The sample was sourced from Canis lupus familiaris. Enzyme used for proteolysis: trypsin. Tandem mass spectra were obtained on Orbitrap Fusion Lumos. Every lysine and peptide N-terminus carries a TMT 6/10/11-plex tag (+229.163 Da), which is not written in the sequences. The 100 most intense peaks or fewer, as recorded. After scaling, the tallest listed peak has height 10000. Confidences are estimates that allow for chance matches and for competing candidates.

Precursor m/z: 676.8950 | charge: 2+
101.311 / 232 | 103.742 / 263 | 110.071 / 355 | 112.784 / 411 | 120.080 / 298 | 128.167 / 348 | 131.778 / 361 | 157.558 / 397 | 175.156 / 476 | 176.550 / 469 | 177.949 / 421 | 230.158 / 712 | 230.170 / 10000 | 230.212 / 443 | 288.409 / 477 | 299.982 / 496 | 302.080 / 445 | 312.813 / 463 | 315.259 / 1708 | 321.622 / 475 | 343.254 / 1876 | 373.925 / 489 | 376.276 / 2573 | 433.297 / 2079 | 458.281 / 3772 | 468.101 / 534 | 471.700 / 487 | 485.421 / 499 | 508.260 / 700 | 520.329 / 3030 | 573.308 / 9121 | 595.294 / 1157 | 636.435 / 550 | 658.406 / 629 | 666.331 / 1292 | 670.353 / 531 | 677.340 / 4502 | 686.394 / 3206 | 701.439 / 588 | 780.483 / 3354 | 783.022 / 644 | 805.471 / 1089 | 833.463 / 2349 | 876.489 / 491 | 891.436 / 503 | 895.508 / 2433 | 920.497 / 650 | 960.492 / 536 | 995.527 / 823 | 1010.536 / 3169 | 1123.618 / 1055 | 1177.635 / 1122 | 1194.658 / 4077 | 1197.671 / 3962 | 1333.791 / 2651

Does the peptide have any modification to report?
Negative.

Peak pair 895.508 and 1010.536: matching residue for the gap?
The observed gap, 115.028, agrees with the residue mass of aspartate (D), 115.027.

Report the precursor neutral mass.
1351.775 Da, where the mass equals 2 times (m/z − 1.00728).

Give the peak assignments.
y1 +K (376.276); y2 +G (433.297); y3 +S (520.329); y5 +LF (780.483); y6 +D (895.508); y7 +D (1010.536); b1 +I (343.254); b2 +D (458.281); b3 +D (573.308); b4 +L (686.394); b5 +F (833.463); b6 +S (920.497); a1 (315.259); a5 (805.471); Imm-F (120.080); intact tag (230.170)

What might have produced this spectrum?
{"IDDLFSGK": "99%"}

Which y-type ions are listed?
y1, y2, y3, y5, y6 and y7.

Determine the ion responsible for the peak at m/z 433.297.
Identity of m/z 433.297: y2 - the last 2 residues (GK), charge 1+.

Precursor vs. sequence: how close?
Expected m/z 676.8949; deviation +0.1 ppm.

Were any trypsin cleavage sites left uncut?
None present.